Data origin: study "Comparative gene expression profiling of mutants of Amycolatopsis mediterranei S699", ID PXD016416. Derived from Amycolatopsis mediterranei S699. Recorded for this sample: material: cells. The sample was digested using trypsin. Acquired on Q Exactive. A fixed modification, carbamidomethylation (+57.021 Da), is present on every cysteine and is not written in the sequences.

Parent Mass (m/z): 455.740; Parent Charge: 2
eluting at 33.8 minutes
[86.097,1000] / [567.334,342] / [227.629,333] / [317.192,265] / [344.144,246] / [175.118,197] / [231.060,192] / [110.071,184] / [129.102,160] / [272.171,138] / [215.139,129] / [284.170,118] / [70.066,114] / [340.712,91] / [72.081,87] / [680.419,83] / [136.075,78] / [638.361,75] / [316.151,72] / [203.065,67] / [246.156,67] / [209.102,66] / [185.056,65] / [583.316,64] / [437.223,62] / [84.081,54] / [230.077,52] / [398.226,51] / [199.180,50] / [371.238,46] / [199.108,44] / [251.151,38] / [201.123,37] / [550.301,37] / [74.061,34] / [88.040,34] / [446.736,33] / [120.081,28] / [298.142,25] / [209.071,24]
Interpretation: DDLIHAAR
Estimated probability: 99%
Molecular formula: C38H63N13O13 | Cleavages seen: 7 of 7 | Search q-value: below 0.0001 | Protein match: Cell division initiation protein (RAM_09100, A0A9R0NTF3) | Protein positions: 60-67 | Species: Amycolatopsis mediterranei | Observed mass: 909.465 Da | Order taken from the database: none
Peak annotations: imm L/I = 86.10, a1 = 88.04, imm H = 110.07, y1 = 175.12, a2 = 203.07, internal-HA = 209.10, y4(2+) = 227.63, b2 = 231.06, y2 = 246.16, internal-IH = 251.15, y5(2+) = 284.17, a3 = 316.15, y3 = 317.19, y6(2+) = 340.71, b3 = 344.14, y7(2+) = 398.23, y4-NH3 = 437.22, parent-H2O(2+) = 446.74, y5 = 567.33, y6 = 680.42